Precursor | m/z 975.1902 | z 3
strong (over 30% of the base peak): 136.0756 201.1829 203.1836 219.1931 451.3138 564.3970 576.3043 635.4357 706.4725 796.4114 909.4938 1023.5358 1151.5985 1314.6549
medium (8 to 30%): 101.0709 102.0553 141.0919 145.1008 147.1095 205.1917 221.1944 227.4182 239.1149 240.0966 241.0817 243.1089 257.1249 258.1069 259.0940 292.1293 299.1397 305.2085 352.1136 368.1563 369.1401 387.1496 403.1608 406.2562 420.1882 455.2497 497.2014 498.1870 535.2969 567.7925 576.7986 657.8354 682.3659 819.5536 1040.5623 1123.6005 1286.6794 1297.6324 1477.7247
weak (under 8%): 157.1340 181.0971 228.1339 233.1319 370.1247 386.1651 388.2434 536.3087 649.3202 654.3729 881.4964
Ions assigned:
- 451.3138: y1
- 564.3970: y2
- 635.4357: y3
- 706.4725: y4
- 819.5536: y5
- 406.2562: b1
- 535.2969: b2
- 682.3659: b3
- 796.4114: b4
- 909.4938: b5
- 1023.5358: b6
- 1151.5985: b7
- 1314.6549: b8
- 1477.7247: b9
- 1297.6324: b8-NH3
- 654.3729: a3
- 881.4964: a5
- 1123.6005: a7
- 228.1339: int NL
- 240.0966: int QE-H2O
- 243.1089: int NQ
- 257.1249: int QQ
- 258.1069: int QE
- 292.1293: int QY
- 368.1563: int QQE-H2O
- 369.1401: int QEE-H2O
- 386.1651: int QQE
- 387.1496: int QEE
- 420.1882: int YQQ
- 101.0709: imm(Q)
- 102.0553: imm(E)
- 136.0756: imm(Y)
- 305.2085: tag ion
Rank 1: [+304.2054]-TEFNLNQYYQQEELLAAIK[+304.2054]
Confidence: 0.99
Mods: an iTRAQ 8-plex tag on the N-terminus and an iTRAQ 8-plex tag on K19
Backbone bonds with an ion: 14 of 18
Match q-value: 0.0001
Source protein: Collagen type XII alpha 1 chain (COL12A1, A0A452F8J7)
Protein positions: 187-205
Organism: Capra hircus

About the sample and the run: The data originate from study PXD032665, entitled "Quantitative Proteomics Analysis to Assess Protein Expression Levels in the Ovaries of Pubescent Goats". This one is from Capra hircus. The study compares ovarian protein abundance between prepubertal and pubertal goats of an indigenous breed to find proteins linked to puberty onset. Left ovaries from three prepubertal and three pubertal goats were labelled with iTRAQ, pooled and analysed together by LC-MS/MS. Recorded for this sample: strain: Anhui white goat; material: ovary; itraq mix: prepubertal and pubertal ovaries. The digest was prepared with trypsin. The instrument in this experiment was Q Exactive HF.